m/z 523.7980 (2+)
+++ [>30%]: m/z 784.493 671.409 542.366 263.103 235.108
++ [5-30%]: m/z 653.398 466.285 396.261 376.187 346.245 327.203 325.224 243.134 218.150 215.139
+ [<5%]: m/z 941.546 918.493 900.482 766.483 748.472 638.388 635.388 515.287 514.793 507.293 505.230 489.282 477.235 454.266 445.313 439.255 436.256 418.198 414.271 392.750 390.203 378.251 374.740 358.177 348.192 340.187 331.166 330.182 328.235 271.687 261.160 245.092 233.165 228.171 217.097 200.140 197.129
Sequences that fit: {"DFLEPVKAK": "very strong"}
Monoisotopic mass: 1045.5808 Da
Error: +0.6 ppm
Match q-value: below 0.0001
Source protein: Peroxidase (CTHT_0054130, G0SBM7)
Protein's organism: Chaetomium thermophilum
Neutral mass: 1045.581 Da
Peak assignments: 197.129 = int. PV | 200.140 = y2-H2O | 215.139 = int. LE-CO | 218.150 = y2 | 228.171 = int. VK | 233.165 = int. FL-CO | 235.108 = a2 | 243.134 = int. LE | 245.092 = b2-H2O | 261.160 = int. FL | 263.103 = b2 | 271.687 = y5^2 | 325.224 = int. PVK | 327.203 = y6-H2O^2 | 328.235 = y3-H2O | 340.187 = int. LEP | 346.245 = y3 | 348.192 = a3 | 358.177 = b3-H2O | 376.187 = b3 | 390.203 = int. FLE | 392.750 = y7^2 | 396.261 = int. PVKA | 439.255 = int. LEPV | 445.313 = y4 | 454.266 = int. EPVK | 466.285 = y8^2 | 477.235 = a4 | 505.230 = b4 | 514.793 = precursor-H2O^2 | 515.287 = precursor-NH3^2 | 542.366 = y5 | 653.398 = y6-H2O | 671.409 = y6 | 766.483 = y7-H2O | 784.493 = y7 | 900.482 = b8

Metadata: In terms of species, the sample is from Thermochaetoides thermophila. Sample details: material: purified mitochondrial complex I. Digestion protease: trypsin. Tandem mass spectra were obtained on Orbitrap Fusion Lumos by means of HCD fragmentation.